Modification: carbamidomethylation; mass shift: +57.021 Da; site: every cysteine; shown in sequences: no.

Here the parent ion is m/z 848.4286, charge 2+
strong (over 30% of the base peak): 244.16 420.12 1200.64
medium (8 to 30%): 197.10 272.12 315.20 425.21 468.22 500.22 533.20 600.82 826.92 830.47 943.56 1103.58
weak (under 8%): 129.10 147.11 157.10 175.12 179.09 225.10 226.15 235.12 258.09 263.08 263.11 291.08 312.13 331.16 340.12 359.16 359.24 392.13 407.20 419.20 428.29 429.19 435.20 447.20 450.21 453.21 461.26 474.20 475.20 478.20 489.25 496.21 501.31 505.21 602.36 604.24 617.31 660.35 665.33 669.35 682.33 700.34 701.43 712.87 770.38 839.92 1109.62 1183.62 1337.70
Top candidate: (carb)-LDSHPCLEVTAAALR
Chance of being right: 99%
Precursor error: +1.0 ppm
Explained intensity: 51%
Source protein: Aminopeptidase B (RNPEP, Q9H4A4)
Position in protein: 80-94
Protein's organism: Homo sapiens
Measured neutral mass: 1694.843 Da
Residues the ladder does not order: A13-L14
Interpreted peaks: 1200.64 = y11, 468.22 = a4, 1103.58 = y10, 830.47 = y8, 943.56 = y9, 600.82 = y11++, 272.12 = b2, 197.10 = internal SH-CO, 496.21 = b4, 478.20 = b4-H2O, 175.12 = y1, 225.10 = internal SH, 701.43 = y7, 129.10 = a1, 602.36 = y6, 660.35 = y12-H2O++, 258.09 = internal PC, 669.35 = y12++, 712.87 = y13++, 839.92 = p-NH3++, 235.12 = internal HP, 359.16 = b3, 770.38 = y14++, 501.31 = y5, 1337.70 = y12, 1183.62 = y11-NH3, 331.16 = a3, 340.12 = internal DSH, 157.10 = b1, 359.24 = y3

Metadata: Sample source (organism): Homo sapiens. Sample details: clinical group: histologically normal; time: adult; material: monocytes; extract: basic reversed-phase peptide fractionation; method: basic reversed-phase fractionation, LTQ Orbitrap Elite; fraction: 13. Cleaved with trypsin. Fragmentation: HCD.